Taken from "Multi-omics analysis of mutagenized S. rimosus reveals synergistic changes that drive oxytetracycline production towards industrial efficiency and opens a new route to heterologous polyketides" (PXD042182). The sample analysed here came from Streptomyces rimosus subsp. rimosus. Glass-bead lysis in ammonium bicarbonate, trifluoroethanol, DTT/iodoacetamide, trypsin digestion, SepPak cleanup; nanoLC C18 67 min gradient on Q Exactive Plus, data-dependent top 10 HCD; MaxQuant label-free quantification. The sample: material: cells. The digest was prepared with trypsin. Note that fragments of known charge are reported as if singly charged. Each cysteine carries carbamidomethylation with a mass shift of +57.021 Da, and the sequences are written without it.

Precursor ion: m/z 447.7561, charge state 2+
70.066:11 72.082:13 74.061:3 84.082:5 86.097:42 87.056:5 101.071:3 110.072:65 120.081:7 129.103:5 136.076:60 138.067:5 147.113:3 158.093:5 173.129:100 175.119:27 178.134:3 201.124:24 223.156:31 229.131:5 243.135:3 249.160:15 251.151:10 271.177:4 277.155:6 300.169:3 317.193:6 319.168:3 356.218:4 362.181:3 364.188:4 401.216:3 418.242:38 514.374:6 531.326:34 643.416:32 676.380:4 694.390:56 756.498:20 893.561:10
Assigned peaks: 74.061 is imm(T), 86.097 is imm(L/I), 136.076 is imm(Y), 158.093 is y1-NH3, 173.129 is a2, 175.119 is y1, 201.124 is b2, 229.131 is y2-NH3, 249.160 is internal LY-CO, 277.155 is internal LY, 300.169 is y3-NH3, 317.193 is y3, 364.188 is b3, 401.216 is y4-NH3, 418.242 is y4, 531.326 is y5, 676.380 is y6-H2O, 694.390 is y6
Candidate sequences:
  SLYLTAAR [99%]
Precursor mass error: +0.6 ppm; Share of listed intensity explained: 63%; Backbone bonds with an ion: 5 of 7; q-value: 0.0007; Organism: Streptomyces rimosus; Measured neutral mass: 893.498 Da; Residues the ladder does not order: S1-L2